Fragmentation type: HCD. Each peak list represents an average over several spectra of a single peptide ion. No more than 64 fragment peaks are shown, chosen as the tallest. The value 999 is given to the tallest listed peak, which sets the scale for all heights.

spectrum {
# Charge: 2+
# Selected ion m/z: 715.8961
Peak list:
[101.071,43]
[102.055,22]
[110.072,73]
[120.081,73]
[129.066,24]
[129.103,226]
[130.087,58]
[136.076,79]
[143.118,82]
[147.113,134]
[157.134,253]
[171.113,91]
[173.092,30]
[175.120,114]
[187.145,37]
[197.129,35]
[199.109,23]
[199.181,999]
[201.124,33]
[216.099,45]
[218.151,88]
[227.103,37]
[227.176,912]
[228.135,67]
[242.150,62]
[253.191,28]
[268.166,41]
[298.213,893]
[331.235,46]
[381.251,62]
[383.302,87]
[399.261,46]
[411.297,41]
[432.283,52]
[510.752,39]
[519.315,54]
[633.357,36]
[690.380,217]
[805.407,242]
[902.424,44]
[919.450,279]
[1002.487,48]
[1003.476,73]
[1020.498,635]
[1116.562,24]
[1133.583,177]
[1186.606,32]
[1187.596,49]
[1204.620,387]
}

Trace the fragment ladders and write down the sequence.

The precursor is at m/z 715.8961, its charge is 2+, and its neutral mass is 1429.778 Da.

Start at 19.018 (water plus a proton) and follow the y series from the C-terminus:
y1 147.113: +128.095 = K
y2 218.151: +71.038 = A
y3 331.235: +113.084 = L/I
y4 432.283: +101.048 = T
y5 519.315: +87.032 = S
y6 633.357: +114.042 = N
y7 690.380: +57.023 = G
y8 805.407: +115.027 = perhaps D
y9 919.450: +114.043 = N
y10 1020.498: +101.048 = T
y11 1133.583: +113.085 = L/I
y12 1204.620: +71.037 = A
What remains between the final y ion and the whole peptide (MH+)? 226.16 = perhaps L/I + L/I

b ladder (N-terminus first), start = proton (1.007):
b2 227.176: +226.169 = perhaps L/I + L/I
b3 298.213: +71.037 = A
b4 411.297: +113.084 = L/I

These steps get as far as [226.169 Da]ALTN[115.027 Da]GNSTLAK, leaving the gaps open. Leu and Ile weigh the same, so both are written L.

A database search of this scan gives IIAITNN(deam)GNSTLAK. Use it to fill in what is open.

226.169: II, 226.168 by calculation
115.027: N(deam), 115.027 by calculation
Peptide mass: 1429.778 Da (calculated).

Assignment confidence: 0.99
Annotation: 147.113: y(1); 218.151: y(2); 331.235: y(3); 432.283: y(4); 519.315: y(5); 633.357: y(6); 690.380: y(7); 805.407: y(8); 919.450: y(9); 1020.498: y(10); 510.752: y(10)(2+); 1133.583: y(11); 1204.620: y(12); 227.176: b(2); 298.213: b(3); 411.297: b(4); 129.103: y(1)-H2O; 130.087: y(1)-NH3; 201.124: y(2)-NH3; 902.424: y(9)-NH3; 1002.487: y(10)-H2O; 1003.476: y(10)-NH3; 1116.562: y(11)-NH3; 1186.606: y(12)-H2O; 1187.596: y(12)-NH3; 199.181: a(2); 383.302: a(4); 216.099: TN internal; 399.261: IAIT internal